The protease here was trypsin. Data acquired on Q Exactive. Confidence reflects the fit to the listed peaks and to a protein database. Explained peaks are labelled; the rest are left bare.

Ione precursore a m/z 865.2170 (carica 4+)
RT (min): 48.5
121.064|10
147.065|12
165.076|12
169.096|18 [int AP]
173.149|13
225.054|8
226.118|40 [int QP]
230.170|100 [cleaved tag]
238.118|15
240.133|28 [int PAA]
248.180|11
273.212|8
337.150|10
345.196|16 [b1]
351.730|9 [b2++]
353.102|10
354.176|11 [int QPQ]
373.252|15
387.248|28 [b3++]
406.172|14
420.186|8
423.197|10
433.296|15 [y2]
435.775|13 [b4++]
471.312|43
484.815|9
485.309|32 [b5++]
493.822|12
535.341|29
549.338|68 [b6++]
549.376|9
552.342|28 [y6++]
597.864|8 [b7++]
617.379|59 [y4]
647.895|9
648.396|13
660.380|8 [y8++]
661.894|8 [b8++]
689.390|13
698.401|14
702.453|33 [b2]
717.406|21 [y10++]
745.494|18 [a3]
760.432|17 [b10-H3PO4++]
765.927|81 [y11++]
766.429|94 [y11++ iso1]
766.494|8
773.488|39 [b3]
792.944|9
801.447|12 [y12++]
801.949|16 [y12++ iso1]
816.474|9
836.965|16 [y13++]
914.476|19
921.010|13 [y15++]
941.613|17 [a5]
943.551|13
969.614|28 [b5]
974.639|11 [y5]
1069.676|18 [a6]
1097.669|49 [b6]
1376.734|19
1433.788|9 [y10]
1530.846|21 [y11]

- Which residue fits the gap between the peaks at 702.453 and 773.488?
  That is a gap of 71.035, so it matches alanine (A) (residue mass 71.037).

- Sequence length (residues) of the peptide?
  It has 25 residues.

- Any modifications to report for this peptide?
  Yes - a TMT 6/10/11-plex tag on the N-terminus, a TMT 6/10/11-plex tag on K2, phosphorylation on S10, a TMT 6/10/11-plex tag on K21 and a TMT 6/10/11-plex tag on K25.

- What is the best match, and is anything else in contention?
  [TMT6plex]-DK[TMT6plex]APVQPQQS[Phospho]PAAAPGGTDEK[TMT6plex]PSGK[TMT6plex] [0.99]

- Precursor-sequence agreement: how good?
  With a calculated m/z of 865.2179, the error comes to -1.1 ppm.

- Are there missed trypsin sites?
  1 missed: after K2.